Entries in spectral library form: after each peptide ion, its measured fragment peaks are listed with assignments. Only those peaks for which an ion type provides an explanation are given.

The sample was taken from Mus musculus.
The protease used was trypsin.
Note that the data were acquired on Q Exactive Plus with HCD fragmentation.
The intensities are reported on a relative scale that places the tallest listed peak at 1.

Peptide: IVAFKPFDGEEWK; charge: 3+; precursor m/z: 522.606
1135.547:0.042 [y9] 1007.446:0.706 [y8] 989.432:0.061 [y8-18] 910.394:0.058 [y7] 763.322:0.068 [y6] 726.867:0.023 [y12(2+)] 675.257:0.099 [internal PFDGEE] 648.298:0.125 [y5]
568.274:0.094 [y9(2+)] 504.221:0.055 [y8(2+)] 462.237:0.033 [y3] 444.223:0.033 [y3-18] 360.155:0.047 [internal PFD] 333.192:0.108 [y2] 213.159:0.126 [b2] 185.165:0.499 [a2]
159.091:0.111 [Imm-W] 147.113:0.159 [y1] 130.086:0.101 [y1-17] 129.102:1.000 [y1-18] 120.081:0.317 [Imm-F]
Probability: 99%

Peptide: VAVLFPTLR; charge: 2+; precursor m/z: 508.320
916.557:0.083 [y8] 845.521:0.203 [y7] 746.454:0.403 [y6] 633.370:0.482 [y5] 616.345:0.025 [y5-17] 486.302:0.442 [y4] 469.277:0.059 [y4-17] 468.296:0.021 [y4-18]
431.265:0.022 [internal AVLF] 389.251:0.022 [y3] 383.265:0.024 [b4] 360.229:0.028 [internal VLF] 317.188:0.053 [y5(2+)] 288.203:0.034 [y2] 284.197:0.051 [internal AVL] 270.180:0.207 [b3]
261.160:0.042 [internal LF] 243.655:0.028 [y4(2+)] 233.164:0.081 [internal LF-28] 215.138:0.107 [internal TL] 213.159:0.109 [internal VL] 197.128:0.047 [internal TL-18] 187.144:0.388 [internal TL-28] 185.164:0.142 [internal VL-28]
175.119:0.181 [y1] 171.112:0.474 [b2] 158.092:0.029 [y1-17] 143.118:0.253 [a2] 120.081:0.315 [Imm-F] 86.097:1.000 [Imm-L/I] 74.061:0.040 [Imm-T] 72.081:0.813 [Imm-V]
Probability: 99%

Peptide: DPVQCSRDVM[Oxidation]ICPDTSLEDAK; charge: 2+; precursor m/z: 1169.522
2120.893:0.202 [b19] 2103.895:0.042 [b19-17] 2005.860:0.148 [b18] 1880.829:0.110 [y17-18] 1575.665:0.253 [b14] 1460.634:0.192 [b13] 1363.567:0.251 [b12] 1161.014:0.220 [p-17(2+)]
1160.504:0.057 [p-18(2+)] 1112.009:1.000 [y20(2+)] 1103.498:0.137 [y20-17(2+)] 1063.466:0.064 [y19(2+)] 1054.989:0.166 [y19-17(2+)] 1054.494:0.109 [y19-18(2+)] 1003.429:0.126 [b18(2+)] 975.463:0.555 [y9]
957.441:0.050 [y9-18] 763.380:0.562 [y7] 662.332:0.166 [y6] 575.301:0.137 [y5] 462.220:0.281 [y4] 444.207:0.057 [y4-18] 333.176:0.308 [y3] 315.166:0.032 [y3-18]
314.133:0.035 [internal PDT] 312.152:0.036 [b3] 294.144:0.046 [b3-18] 218.149:0.650 [y2] 215.102:0.314 [internal DV] 213.086:0.060 [b2] 201.123:0.033 [y2-17] 200.138:0.059 [y2-18]
187.107:0.145 [internal DV-28]
Probability: 99%

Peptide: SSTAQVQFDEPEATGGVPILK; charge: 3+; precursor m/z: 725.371
1325.684:0.050 [y13] 1093.474:0.102 [b10] 1081.625:0.286 [y11] 1063.609:0.108 [y11-18] 984.575:0.137 [y10] 855.529:0.405 [y9] 837.526:0.056 [y9-18] 784.491:0.537 [y8]
702.341:0.094 [b7] 683.444:0.695 [y7] 626.422:0.213 [y6] 574.282:0.182 [b6] 556.273:0.121 [b6-18] 541.315:0.245 [y11(2+)] 532.313:0.155 [y11-18(2+)] 475.215:0.164 [b5]
470.333:1.000 [y4] 457.203:0.109 [b5-18] 399.185:0.066 [internal PEAT] 392.143:0.077 [internal FDE] 391.161:0.056 [internal QFD] 374.133:0.084 [internal FDE-18] 347.155:0.092 [b4] 329.145:0.167 [b4-18]
324.228:0.111 [internal PIL] 301.150:0.101 [internal TAQ] 298.139:0.217 [internal PEA] 283.140:0.081 [internal TAQ-18] 263.102:0.141 [internal FD] 260.197:0.244 [y2] 258.107:0.212 [b3-18] 245.076:0.110 [internal DE]
235.107:0.049 [internal FD-28] 228.134:0.339 [internal QV] 227.102:0.454 [internal EP] 216.098:0.055 [internal TGG] 211.143:0.188 [internal PI] 200.139:0.065 [internal QV-28] 200.101:0.083 [internal AQ] 199.107:0.209 [internal EP-28]
187.144:0.096 [y3(2+)] 183.149:0.134 [internal PI-28] 173.092:0.088 [internal TA]
Probability: 99%